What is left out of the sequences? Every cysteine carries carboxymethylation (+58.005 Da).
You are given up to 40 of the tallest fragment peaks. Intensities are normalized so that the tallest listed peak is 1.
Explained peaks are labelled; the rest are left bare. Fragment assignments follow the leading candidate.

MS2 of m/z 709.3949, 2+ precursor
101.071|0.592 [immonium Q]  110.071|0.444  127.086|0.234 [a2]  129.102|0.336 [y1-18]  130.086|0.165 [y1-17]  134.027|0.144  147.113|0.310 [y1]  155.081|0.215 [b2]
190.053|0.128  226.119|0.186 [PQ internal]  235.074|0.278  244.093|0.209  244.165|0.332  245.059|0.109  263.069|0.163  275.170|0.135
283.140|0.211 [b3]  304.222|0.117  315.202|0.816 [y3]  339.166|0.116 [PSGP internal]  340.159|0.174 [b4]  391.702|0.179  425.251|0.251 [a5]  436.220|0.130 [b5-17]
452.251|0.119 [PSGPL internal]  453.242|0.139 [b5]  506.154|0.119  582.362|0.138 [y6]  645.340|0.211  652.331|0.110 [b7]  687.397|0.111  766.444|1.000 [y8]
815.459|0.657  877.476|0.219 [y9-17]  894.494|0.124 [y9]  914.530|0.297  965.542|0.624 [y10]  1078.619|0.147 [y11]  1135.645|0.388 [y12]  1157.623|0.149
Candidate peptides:
#1 GPQGLAQPSGPLPAK (99%)
Modified residues: none
Formula: C63H104N18O19
Theoretical neutral mass: 1416.7725 Da
Bonds covered: 9 of 14
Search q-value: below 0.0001
Protein: Bassoon presynaptic cytomatrix protein (BSN, F6T4B8)
Neutral mass: 1416.775 Da
Order not shown by the fragments: G1-P2, P8-S9, G10-L12, P13-A14
Apparently also in the isolation window: CTGGEVGATSALAPK (2+, m/z 710.34): y2 at 244.165, b2 at 263.069, b5 at 506.154, y7 at 687.397, y9 at 815.459, y10 at 914.530

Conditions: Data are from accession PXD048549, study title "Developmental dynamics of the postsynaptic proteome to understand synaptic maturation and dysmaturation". The study covers Callithrix jacchus and Mus musculus. The sample: health: normal; time: adult; extract: postsynaptic density fraction. Cleaved with trypsin. Peptides were fragmented with HCD and the spectra were recorded on Q Exactive HF-X.